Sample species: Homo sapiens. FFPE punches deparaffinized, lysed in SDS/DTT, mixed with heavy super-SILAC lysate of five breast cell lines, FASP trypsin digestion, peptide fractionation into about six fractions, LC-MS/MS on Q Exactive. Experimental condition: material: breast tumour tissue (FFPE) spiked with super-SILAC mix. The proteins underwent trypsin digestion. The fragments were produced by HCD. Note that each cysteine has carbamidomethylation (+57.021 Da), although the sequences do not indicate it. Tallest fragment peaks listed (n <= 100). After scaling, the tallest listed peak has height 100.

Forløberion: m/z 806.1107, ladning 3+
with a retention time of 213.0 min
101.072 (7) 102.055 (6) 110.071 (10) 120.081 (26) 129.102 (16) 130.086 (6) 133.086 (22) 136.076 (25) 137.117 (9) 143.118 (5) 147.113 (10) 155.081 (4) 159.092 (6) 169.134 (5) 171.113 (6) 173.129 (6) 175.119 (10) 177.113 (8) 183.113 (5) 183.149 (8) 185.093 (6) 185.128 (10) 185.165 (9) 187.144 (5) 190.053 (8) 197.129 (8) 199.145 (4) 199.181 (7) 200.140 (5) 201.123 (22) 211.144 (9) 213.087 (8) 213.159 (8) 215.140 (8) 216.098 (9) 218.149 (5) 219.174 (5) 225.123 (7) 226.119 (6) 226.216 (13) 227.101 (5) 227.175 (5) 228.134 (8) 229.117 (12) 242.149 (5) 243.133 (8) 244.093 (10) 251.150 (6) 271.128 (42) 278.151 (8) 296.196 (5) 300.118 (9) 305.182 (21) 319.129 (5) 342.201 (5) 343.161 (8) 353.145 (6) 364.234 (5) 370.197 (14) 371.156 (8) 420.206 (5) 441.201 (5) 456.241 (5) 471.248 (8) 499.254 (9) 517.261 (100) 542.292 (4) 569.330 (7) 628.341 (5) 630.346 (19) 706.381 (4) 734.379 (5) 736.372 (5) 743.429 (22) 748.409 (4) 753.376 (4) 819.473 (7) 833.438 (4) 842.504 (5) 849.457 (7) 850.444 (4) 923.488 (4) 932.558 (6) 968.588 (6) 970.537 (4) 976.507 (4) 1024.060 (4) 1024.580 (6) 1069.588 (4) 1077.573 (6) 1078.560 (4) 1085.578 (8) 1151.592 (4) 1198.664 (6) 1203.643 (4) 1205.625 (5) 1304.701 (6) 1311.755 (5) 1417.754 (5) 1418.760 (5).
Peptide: [+42.0106]-DIVTNNGVIHLIDQVLIPDSAK
Estimated confidence: 0.99
Elemental formula: C107H178N28O35; Bonds covered: 14 of 21; Protein: Periostin (POSTN, Q15063); Residues: 350-371; Neutral mass: 2415.310 Da; Stretches of unproven order: D1-I2, N5-H10, D13-Q14
Assignments: 101.07 = immonium Q, 110.07 = immonium H, 129.10 = y1-H2O, 130.09 = y1-NH3, 147.11 = y1, 200.14 = y2-H2O, 201.12 = y2-NH3, 218.15 = y2, 243.13 = a2, 271.13 = b2, 300.12 = int. PDS, 305.18 = y3, 342.20 = a3, 343.16 = int. DQV, 364.23 = int. IHL, 370.20 = b3, 371.16 = int. PDSA, 420.21 = y4, 456.24 = int. IDQV, 471.25 = b4, 499.25 = y5-H2O, 517.26 = y5, 630.35 = y6, 743.43 = y7, 842.50 = y8, 1024.06 = y19²⁺, 1085.58 = y10, 1198.66 = y11, 1311.76 = y12